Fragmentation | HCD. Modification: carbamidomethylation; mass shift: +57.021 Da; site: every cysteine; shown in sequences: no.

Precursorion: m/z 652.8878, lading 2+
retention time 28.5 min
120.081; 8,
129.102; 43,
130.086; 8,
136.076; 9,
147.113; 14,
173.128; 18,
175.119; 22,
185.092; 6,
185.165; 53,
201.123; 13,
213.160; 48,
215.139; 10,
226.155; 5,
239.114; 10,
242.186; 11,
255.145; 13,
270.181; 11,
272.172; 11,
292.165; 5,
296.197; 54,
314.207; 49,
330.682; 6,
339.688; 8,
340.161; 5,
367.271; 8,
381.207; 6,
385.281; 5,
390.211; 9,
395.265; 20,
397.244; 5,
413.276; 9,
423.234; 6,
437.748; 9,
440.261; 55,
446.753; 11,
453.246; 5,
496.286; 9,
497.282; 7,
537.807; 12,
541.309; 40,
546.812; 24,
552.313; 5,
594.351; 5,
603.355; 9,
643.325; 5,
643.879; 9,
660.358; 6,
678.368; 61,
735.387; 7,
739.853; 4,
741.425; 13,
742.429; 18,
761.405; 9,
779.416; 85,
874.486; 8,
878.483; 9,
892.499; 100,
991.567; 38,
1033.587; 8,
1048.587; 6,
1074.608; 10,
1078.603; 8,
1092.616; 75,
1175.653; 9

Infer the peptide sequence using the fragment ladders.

The precursor appears at m/z 652.8878 with charge 2+; its neutral mass is 1303.761 Da.

Starting from water plus a proton (19.018), the y series reads from the C-terminus:
y1 175.119: +156.101 = R
y2 272.172: +97.053 = P
y4 440.261: +168.089 = tentatively A + P, order unknown
y5 541.309: +101.048 = T
y6 678.368: +137.059 = H
y7 779.416: +101.048 = T
y8 892.499: +113.083 = L/I
y9 991.567: +99.068 = V
y10 1092.616: +101.049 = T
Step from the last y ion to MH+: 212.15 = tentatively L/I + V, order unknown

Starting from a proton (1.007), the b series reads from the N-terminus:
b2 213.160: +212.153 = tentatively L/I + V, order unknown
b3 314.207: +101.047 = T
b4 413.276: +99.069 = V

From these steps alone: [212.153]TVLTHT[168.089]PR. Any L could be I.

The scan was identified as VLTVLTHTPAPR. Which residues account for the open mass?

212.153 Da is VL, whose residues add up to 212.152.
168.089 Da is PA, whose residues add up to 168.090.
The peptide's calculated mass is 1303.761 Da.

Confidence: 99%
Annotation: internal-TV-CO at 173.13; y(1)+ at 175.12; a(2)+ at 185.17; internal-TV at 201.12; b(2)+ at 213.16; internal-LT at 215.14; internal-TH at 239.11; y(2)-NH3+ at 255.15; y(2)+ at 272.17; b(3)-H2O+ at 296.20; b(3)+ at 314.21; y(6)-H2O++ at 330.68; y(6)++ at 339.69; internal-THT at 340.16; y(7)-H2O++ at 381.21; a(4)+ at 385.28; y(7)++ at 390.21; b(4)-H2O+ at 395.27; b(4)+ at 413.28; y(4)-NH3+ at 423.23; y(8)-H2O++ at 437.75; y(4)+ at 440.26; y(8)++ at 446.75; internal-LTHT at 453.25; y(9)++ at 496.29; y(10)-H2O++ at 537.81; y(5)+ at 541.31; y(10)++ at 546.81; y(11)-H2O++ at 594.35; y(11)++ at 603.36; p-H2O++ at 643.88; y(6)-H2O+ at 660.36; y(6)+ at 678.37; y(7)-H2O+ at 761.41; y(7)+ at 779.42; y(8)-H2O+ at 874.49; y(8)+ at 892.50; y(9)+ at 991.57; y(10)-H2O+ at 1074.61; y(10)+ at 1092.62